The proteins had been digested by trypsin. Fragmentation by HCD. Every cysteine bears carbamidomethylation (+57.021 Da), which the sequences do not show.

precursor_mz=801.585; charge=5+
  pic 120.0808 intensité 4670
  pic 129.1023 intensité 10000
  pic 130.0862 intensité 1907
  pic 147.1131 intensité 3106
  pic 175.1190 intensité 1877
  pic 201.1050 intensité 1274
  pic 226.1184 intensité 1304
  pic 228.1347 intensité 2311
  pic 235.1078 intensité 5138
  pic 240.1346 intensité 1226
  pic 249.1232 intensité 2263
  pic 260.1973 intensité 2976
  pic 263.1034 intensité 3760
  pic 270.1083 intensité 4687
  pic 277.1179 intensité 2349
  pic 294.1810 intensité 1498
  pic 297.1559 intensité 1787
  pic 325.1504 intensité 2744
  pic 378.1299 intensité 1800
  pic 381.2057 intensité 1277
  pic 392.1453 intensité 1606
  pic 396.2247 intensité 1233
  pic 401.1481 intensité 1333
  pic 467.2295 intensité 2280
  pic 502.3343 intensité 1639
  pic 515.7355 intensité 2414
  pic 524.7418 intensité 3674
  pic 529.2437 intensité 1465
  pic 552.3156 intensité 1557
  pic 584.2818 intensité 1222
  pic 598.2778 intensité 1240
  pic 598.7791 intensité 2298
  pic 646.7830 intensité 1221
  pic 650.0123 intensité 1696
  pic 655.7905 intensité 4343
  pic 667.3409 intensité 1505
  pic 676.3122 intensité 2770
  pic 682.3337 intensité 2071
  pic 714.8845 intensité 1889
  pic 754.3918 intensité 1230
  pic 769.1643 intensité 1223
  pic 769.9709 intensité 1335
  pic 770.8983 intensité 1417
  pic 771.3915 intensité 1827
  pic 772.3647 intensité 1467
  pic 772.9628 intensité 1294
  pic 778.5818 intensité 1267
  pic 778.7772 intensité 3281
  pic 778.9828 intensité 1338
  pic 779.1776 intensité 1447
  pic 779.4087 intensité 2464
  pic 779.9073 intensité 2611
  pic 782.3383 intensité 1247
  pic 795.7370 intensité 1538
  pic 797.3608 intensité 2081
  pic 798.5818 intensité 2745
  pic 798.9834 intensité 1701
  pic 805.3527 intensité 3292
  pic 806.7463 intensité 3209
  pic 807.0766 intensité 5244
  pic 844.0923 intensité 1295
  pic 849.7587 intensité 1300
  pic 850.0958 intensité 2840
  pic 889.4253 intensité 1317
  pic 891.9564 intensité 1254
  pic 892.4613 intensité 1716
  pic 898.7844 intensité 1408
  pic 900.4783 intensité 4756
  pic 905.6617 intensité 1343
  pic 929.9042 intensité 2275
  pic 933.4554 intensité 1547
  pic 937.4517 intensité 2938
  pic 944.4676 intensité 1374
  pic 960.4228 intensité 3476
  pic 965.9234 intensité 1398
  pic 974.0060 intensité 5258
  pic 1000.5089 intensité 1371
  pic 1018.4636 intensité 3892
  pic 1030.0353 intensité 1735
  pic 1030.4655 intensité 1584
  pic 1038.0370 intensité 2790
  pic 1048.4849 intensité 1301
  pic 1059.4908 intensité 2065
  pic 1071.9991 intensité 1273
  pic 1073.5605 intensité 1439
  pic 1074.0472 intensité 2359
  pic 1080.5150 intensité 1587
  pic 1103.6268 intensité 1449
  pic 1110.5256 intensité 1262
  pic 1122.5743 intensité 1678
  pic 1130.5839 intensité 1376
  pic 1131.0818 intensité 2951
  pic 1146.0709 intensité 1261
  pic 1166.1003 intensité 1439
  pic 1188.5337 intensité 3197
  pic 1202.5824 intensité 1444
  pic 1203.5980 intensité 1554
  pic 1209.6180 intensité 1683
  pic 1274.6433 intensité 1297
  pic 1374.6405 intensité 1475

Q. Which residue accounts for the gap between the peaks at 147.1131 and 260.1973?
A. A difference of 113.0842 is observed; it matches leucine or isoleucine (L/I), residue mass 113.0841.

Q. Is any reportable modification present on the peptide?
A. No modification to report.

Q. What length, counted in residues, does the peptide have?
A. Length: 33 residues.

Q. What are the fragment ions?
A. 147.1131 [y1]; 260.1973 [y2]; 502.3343 [y4]; 714.8845 [y11(2+)]; 779.4087 [y12(2+)]; 900.4783 [y14(2+)]; 974.0060 [y15(2+)]; 1038.0370 [y16(2+)]; 1073.5605 [y17(2+)]; 1130.5839 [y18(2+)]; 1166.1003 [y19(2+)]; 1209.6180 [y20(2+)]; 806.7463 [y20(3+)]; 849.7587 [y21(3+)]; 898.7844 [y22(3+)]; 778.5818 [y32(5+)]; 270.1083 [b3]; 401.1481 [b4]; 529.2437 [b5]; 676.3122 [b6]; 805.3527 [b7]; 933.4554 [b8]; 467.2295 [b8(2+)]; 1048.4849 [b9]; 524.7418 [b9(2+)]; 598.2778 [b10(2+)]; 655.7905 [b11(2+)]; 929.9042 [b16(2+)]; 1030.4655 [b26(3+)]; 129.1023 [y1-H2O]; 130.0862 [y1-NH3]; 770.8983 [y12-NH3(2+)]; 891.9564 [y14-NH3(2+)]; 515.7355 [b9-H2O(2+)]; 646.7830 [b11-H2O(2+)]; 378.1299 [internal-DFD]; 392.1453 [internal-DFE]; 120.0808 [imm(F)]; 778.7772 [y32(5+) isotope]; 778.9828 [y32(5+) 2nd isotope]; 779.1776 [y32(5+) 3rd isotope]; 779.9073 [y12(2+) isotope]; 807.0766 [y20(3+) isotope]; 850.0958 [y21(3+) isotope]; 892.4613 [y14-NH3(2+) isotope]; 1131.0818 [y18(2+) isotope]

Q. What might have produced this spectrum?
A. DGPMKFEKDFDFESANAQFNKEEIDREFHNKLK (confidence 99%)